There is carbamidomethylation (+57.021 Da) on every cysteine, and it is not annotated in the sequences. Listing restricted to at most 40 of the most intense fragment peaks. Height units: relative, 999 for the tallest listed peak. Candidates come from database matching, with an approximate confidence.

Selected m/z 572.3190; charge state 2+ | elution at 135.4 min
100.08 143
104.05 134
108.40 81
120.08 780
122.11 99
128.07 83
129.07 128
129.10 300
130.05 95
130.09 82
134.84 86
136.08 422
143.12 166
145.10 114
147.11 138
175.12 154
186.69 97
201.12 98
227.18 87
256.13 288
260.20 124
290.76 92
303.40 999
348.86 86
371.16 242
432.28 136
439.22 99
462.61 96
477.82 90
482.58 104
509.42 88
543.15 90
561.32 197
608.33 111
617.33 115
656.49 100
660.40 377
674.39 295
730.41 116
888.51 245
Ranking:
- [+27.9949]-VQDLVEATLK (0.90)
Mods: formylation on the N-terminus
Mass error: +4.5 ppm
Backbone bonds with an ion: 8 of 9
From protein: Pyruvate dehydrogenase E1 component subunit beta, mitochondrial (Pdhb, Q7K5K3)
Organism: Drosophila melanogaster
Neutral mass: 1142.623 Da
Residues whose order the peaks leave open: A7-T8
Fragment annotation: 100.08 = a1, 128.07 = b1, 129.10 = y1-H2O, 130.09 = y1-NH3, 147.11 = y1, 256.13 = b2, 260.20 = y2, 371.16 = b3, 432.28 = y4, 561.32 = y5, 660.40 = y6, 888.51 = y8

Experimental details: Material from Drosophila melanogaster was analysed. Cleaved with trypsin. MS2 fragmentation method: HCD.